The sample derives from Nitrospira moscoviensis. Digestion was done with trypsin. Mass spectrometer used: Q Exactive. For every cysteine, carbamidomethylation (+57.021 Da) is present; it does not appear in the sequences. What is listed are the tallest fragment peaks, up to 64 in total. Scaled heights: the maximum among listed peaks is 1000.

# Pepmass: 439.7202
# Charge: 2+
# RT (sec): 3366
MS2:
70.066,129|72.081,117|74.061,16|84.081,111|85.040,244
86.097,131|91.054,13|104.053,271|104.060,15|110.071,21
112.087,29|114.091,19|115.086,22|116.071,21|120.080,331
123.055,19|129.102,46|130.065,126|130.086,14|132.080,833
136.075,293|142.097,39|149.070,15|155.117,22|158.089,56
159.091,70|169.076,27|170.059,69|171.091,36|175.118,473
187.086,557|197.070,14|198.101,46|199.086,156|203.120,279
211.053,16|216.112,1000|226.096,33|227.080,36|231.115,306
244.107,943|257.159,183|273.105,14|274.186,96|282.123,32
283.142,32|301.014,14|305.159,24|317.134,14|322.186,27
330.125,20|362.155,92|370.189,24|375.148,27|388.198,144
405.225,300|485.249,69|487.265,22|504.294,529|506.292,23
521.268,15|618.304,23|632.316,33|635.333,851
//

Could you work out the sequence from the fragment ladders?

Precursor at m/z 439.7202 and 2+, hence neutral mass 877.426 Da.

Reading from the C-terminal end, the y series starts at water plus a proton (19.018):
y1 175.118: +156.100 = R
y2 274.186: +99.068 = V
y3 405.225: +131.039 = M
y4 504.294: +99.069 = V
y5 635.333: +131.039 = M
Mass difference, last y ion to MH+: 243.10 = a gap (could be D + Q, or E + N, or G + W, in either order)

b ions: N-terminus first, starting mass one proton (1.007):
b2 244.107: +243.100 = a gap (could be D + Q, or E + N, or G + W, in either order)
b3 375.148: +131.041 = M

What the steps support is [243.100]MVMVR; they leave the rest open.

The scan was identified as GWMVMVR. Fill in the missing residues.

- GW: calculated 243.101, observed 243.100
Total: 877.430 Da calculated, 877.426 Da from the precursor.

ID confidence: 99%
Peaks accounted for:
| m/z | ion |
|---|---|
| 216.112 | a2 |
| 244.107 | b2 |
| 635.333 | y5 |
| 504.294 | y4 |
| 175.118 | y1 |
| 231.115 | internal-MV |
| 405.225 | y3 |
| 203.120 | internal-MV-CO |
| 104.053 | M immonium |
| 257.159 | y2-NH3 |
| 388.198 | y3-NH3 |
| 72.081 | V immonium |
| 274.186 | y2 |
| 362.155 | internal-MVM |
| 159.091 | W immonium |
| 158.089 | y1-NH3 |
| 226.096 | b2-H2O |
| 112.087 | R-NH3 immonium |
| 375.148 | b3 |
| 618.304 | y5-NH3 |
| 487.265 | y4-NH3 |